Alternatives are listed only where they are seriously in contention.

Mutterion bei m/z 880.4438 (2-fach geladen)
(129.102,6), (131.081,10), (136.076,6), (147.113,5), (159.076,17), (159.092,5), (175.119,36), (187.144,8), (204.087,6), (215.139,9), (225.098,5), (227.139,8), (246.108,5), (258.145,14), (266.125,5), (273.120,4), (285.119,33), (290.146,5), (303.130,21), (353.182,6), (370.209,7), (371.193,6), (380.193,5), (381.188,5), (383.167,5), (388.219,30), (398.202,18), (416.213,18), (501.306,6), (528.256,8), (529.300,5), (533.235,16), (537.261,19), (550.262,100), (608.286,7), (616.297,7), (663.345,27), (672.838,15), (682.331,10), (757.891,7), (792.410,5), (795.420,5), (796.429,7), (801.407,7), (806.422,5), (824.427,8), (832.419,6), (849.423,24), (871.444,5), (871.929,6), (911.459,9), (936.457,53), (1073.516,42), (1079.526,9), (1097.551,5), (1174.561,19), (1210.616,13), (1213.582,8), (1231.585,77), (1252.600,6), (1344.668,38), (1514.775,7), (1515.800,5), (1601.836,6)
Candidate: SASGLLGTHSWLPYDR
How sure: very high, 99%
Lower-ranked matches: none found
PTMs: none | Molecular formula: C79H118N22O24 | Theoretical neutral mass: 1758.8689 Da | Precursor mass error: +2.3 ppm | Share of listed intensity explained: 86% | Backbone bonds with an ion: 13 of 15 | Source protein: Neurobeachin-like protein 2 (NBEAL2, Q6ZNJ1) | Position in protein: 2412-2427 | Species: Homo sapiens | Order not fixed by the main ion series: S1-A2, P13-Y14
Assignments:
131.081: a2
136.076: imm. Y
159.076: b2
159.092: imm. W
175.119: y1
225.098: int. HS
246.108: b3
258.145: int. SGL
273.120: y2-NH3
285.119: b4-H2O
290.146: y2
303.130: b4
383.167: int. GTHS
388.219: a5
398.202: b5-H2O
416.213: b5
501.306: a6
528.256: y8-H2O++
529.300: b6
533.235: y4-NH3
537.261: y8++
550.262: y4
616.297: y10++
663.345: y5
672.838: y11++
757.891: y13++
796.429: a9
801.407: y14++
806.422: b9-H2O
824.427: b9
849.423: y6
871.444: parent-H2O++
871.929: parent-NH3++
911.459: b10
936.457: y7
1073.516: y8
1079.526: b11-H2O
1174.561: y9
1210.616: b12
1213.582: y10-H2O
1231.585: y10
1344.668: y11
1514.775: y13

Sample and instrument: Material from Homo sapiens was analysed. Sample conditions: clinical group: histologically normal; time: adult; material: monocytes; extract: basic reversed-phase peptide fractionation; method: basic reversed-phase fractionation, LTQ Orbitrap Elite; fraction: 16. Spectra were acquired by HCD fragmentation.